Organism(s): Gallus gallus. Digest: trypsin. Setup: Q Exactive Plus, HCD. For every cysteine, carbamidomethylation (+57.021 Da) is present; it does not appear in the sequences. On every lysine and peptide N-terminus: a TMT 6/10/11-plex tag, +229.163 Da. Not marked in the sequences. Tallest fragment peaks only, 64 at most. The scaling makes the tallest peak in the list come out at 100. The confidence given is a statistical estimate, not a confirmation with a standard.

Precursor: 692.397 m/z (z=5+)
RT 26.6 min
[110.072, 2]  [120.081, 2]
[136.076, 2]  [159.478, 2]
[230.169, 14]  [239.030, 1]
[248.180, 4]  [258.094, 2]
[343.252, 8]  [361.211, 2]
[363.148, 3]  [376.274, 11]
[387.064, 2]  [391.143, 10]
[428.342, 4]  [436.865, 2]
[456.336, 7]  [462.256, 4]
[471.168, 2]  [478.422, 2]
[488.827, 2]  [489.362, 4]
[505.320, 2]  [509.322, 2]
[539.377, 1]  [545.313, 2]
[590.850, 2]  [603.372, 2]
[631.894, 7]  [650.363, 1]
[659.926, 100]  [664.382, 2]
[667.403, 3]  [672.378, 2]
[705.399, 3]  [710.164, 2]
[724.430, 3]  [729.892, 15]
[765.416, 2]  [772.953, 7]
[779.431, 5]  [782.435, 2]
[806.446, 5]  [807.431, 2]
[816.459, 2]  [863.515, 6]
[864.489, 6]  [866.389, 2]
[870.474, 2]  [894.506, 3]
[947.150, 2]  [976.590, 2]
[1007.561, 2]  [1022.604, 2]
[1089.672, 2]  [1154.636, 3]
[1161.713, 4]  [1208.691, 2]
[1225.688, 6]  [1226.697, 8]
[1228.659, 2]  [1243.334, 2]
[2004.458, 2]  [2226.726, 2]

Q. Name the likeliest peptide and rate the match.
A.
  VKETTYYDVLGVSPNASAEELKK [secure, 99%]

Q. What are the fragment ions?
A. [(376.274, "y1"), (631.894, "y7^2"), (667.403, "y8^2"), (724.430, "y9^2"), (772.953, "y10^2"), (816.459, "y11^2"), (894.506, "y13^2"), (509.322, "b5^2"), (590.850, "b6^2"), (672.378, "b7^2"), (729.892, "b8^2"), (779.431, "b9^2"), (864.489, "b11^2"), (136.076, "imm(Y)"), (230.169, "whole tag")]

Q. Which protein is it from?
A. DnaJ homolog subfamily A member 1 (DNAJA1, A0A1L1RZR2), residues 38 to 60 (shared; other genes: 1).

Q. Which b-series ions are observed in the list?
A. b5, b6, b7, b8, b9 and b11.